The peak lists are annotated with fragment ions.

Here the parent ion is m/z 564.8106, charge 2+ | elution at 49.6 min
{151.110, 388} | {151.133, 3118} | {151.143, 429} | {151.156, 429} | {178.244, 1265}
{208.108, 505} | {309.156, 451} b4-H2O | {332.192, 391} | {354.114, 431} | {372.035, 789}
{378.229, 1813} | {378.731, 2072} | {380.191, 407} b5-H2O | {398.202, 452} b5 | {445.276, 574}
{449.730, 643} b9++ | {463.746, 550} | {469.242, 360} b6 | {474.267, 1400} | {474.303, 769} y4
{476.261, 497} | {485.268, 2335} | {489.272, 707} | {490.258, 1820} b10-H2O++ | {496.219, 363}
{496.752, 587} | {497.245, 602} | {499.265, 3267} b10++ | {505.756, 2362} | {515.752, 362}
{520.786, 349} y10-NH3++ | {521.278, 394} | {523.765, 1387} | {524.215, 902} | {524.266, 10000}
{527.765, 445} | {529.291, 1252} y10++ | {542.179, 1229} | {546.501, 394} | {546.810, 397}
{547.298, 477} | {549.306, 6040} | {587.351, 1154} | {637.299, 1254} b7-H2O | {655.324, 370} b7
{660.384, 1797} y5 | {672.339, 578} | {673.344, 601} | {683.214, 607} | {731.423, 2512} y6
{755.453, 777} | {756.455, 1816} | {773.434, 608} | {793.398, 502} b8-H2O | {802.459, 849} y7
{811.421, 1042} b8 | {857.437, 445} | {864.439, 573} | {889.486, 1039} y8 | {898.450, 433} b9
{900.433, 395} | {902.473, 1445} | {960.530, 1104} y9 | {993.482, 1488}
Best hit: APASAAWRSVL, probability 99%
Formula: C51H81N15O14 | Calculated mass: 1127.6087 Da | Intensity explained: 28% | Backbone bonds with an ion: 10 of 10 | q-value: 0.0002 | Precursor neutral mass: 1127.607 Da

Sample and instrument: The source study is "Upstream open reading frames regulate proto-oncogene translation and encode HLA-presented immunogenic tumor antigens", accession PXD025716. Taxonomy: Homo sapiens. Sample details: material: CD34-enriched hematopoietic progenitor cells from mobilized blood; clinical group: benign (no hematological malignancy); extract: HLA class I peptides (W6/32 immunoaffinity); method: nano-LC-MS/MS, Orbitrap Fusion Lumos, CID, positive. Which protease was used? None; the peptides were measured undigested. The fragmentation method was CID.